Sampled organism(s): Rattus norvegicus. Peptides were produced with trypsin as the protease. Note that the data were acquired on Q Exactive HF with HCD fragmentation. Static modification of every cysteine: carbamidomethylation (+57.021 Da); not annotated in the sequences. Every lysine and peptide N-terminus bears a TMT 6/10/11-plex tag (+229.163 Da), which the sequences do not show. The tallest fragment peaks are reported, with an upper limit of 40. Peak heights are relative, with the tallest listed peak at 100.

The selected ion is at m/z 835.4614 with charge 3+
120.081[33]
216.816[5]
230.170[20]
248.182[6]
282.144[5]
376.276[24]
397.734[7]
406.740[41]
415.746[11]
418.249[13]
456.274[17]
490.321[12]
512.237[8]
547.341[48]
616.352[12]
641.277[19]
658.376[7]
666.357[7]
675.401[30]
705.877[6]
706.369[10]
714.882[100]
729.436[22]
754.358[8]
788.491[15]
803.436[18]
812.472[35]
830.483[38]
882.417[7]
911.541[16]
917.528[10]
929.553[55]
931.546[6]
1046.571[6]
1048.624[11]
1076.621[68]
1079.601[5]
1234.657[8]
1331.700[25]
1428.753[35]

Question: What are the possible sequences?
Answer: {"STPTLTVFPPSTEELQGNK": 0.99}

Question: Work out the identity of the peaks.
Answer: {"120.081": "F immonium", "230.170": "whole tag", "282.144": "int(PPS)", "376.276": "y1", "418.249": "b2", "490.321": "y2", "512.237": "int(PPSTE)", "547.341": "y3", "616.352": "b4", "641.277": "int(PPSTEE)", "658.376": "y4-NH3", "666.357": "y10++", "675.401": "y4", "705.877": "y11-H2O++", "706.369": "y11-NH3++", "714.882": "y11++", "729.436": "b5", "788.491": "y5", "812.472": "b6-H2O", "830.483": "b6", "911.541": "b7-H2O", "917.528": "y6", "929.553": "b7", "1046.571": "y7", "1048.624": "a8", "1076.621": "b8", "1234.657": "y9", "1331.700": "y10", "1428.753": "y11"}

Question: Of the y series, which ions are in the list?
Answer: y1, y2, y3, y4, y5, y6, y7, y9, y10 and y11.

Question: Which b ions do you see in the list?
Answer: b2, b4, b5, b6, b7 and b8.